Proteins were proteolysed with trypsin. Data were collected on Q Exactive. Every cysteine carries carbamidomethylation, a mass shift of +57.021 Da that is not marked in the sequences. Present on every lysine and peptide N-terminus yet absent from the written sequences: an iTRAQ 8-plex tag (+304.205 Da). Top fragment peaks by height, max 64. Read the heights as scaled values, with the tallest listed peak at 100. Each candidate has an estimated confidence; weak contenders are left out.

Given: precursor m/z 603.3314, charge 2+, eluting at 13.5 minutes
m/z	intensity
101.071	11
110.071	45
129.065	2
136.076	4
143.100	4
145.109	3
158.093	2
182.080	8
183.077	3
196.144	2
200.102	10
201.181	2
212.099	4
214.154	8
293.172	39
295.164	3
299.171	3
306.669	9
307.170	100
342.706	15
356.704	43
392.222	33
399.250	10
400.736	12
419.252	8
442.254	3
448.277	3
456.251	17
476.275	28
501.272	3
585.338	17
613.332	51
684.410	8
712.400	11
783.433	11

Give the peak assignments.
y(1)+ 182.080, y(2)+ 295.164, b(2)+ 419.252, b(3)+ 476.275, b(4)+ 613.332, b(4)++ 307.170, b(5)+ 712.400, b(5)++ 356.704, b(6)+ 783.433, b(6)++ 392.222, b(7)++ 456.251, a(3)+ 448.277, a(4)+ 585.338, a(5)+ 684.410, int(AQ) 200.102, int(VAQ) 299.171, Q immonium 101.071, H immonium 110.071, Y immonium 136.076

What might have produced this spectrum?
1) GGGHVAQIY, 99%

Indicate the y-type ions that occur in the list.
y1 and y2.